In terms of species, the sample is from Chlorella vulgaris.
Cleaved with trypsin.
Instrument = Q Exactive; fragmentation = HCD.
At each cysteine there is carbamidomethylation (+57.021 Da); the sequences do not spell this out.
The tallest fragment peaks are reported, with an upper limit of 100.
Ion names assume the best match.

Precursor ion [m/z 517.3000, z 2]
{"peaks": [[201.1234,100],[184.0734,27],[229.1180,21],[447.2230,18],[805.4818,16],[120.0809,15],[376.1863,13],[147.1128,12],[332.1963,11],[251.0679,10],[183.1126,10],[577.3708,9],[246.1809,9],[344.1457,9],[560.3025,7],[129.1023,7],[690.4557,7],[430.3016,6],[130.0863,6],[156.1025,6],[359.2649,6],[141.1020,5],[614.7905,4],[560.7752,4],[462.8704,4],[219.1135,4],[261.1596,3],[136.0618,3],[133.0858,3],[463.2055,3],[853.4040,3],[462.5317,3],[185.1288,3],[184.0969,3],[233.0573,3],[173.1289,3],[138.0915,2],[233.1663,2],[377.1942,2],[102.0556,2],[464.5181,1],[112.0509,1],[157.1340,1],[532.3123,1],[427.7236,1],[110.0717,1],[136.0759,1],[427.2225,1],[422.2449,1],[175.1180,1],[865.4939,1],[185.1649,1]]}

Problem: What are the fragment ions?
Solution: [(201.1234, "a2"), (229.1180, "b2"), (447.2230, "int. DLFA"), (805.4818, "y7"), (120.0809, "immonium F"), (376.1863, "int. DLF"), (147.1128, "y1"), (332.1963, "int. LFA"), (577.3708, "y5"), (246.1809, "y2"), (344.1457, "b3"), (129.1023, "y1-H2O"), (690.4557, "y6"), (430.3016, "y4"), (130.0863, "y1-NH3"), (359.2649, "y3"), (219.1135, "int. FA"), (261.1596, "int. LF"), (185.1288, "int. AL"), (233.1663, "int. LF-CO"), (157.1340, "int. AL-CO")]

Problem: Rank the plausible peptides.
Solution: DLDLFALVK 0.99

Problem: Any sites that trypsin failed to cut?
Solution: None were missed.

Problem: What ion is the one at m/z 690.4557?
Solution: That's y6 at m/z 690.4557, in other words the last 6 residues (LFALVK), charge 1+.